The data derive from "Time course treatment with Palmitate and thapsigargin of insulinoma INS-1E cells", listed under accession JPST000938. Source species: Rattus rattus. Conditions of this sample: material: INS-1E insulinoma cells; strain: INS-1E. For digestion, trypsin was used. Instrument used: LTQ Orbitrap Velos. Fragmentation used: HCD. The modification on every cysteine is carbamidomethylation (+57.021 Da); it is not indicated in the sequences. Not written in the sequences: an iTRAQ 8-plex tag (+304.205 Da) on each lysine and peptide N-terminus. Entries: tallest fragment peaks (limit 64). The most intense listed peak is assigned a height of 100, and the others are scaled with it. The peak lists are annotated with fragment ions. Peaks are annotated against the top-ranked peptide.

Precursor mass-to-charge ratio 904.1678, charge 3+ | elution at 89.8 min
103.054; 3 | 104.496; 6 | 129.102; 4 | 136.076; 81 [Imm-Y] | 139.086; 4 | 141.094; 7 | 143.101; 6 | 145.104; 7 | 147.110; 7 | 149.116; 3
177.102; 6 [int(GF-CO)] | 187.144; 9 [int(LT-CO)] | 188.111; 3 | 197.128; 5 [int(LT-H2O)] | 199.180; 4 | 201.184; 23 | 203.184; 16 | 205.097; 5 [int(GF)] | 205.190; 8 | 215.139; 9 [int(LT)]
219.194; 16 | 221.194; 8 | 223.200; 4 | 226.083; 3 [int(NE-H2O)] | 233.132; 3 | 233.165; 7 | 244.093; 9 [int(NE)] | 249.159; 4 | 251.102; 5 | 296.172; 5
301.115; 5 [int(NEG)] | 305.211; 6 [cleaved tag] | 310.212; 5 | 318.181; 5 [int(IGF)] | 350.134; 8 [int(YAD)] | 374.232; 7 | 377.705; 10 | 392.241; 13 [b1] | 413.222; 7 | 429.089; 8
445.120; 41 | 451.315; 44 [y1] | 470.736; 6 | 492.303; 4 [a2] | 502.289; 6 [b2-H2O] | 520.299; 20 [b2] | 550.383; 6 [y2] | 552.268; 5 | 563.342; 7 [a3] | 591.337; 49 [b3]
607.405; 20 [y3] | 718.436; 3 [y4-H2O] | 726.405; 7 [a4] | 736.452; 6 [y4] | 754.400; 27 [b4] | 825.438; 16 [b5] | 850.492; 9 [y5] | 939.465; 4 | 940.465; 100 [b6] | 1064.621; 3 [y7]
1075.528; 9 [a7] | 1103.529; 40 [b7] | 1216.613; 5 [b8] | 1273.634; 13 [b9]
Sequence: SQAYADYIGFILTLNEGVK - very strong
Modifications: only the fixed ones
Monoisotopic mass: 2709.4839 Da
Precursor mass error: -0.9 ppm
Explained intensity: 70%
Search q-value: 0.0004
Protein match: Serine/threonine-protein phosphatase 2A activator (Ptpa, A0ABK0L0P6)
Position in protein: 42-60
Neutral mass: 2709.482 Da
Stretches of unproven order: F10-L12, T13-L14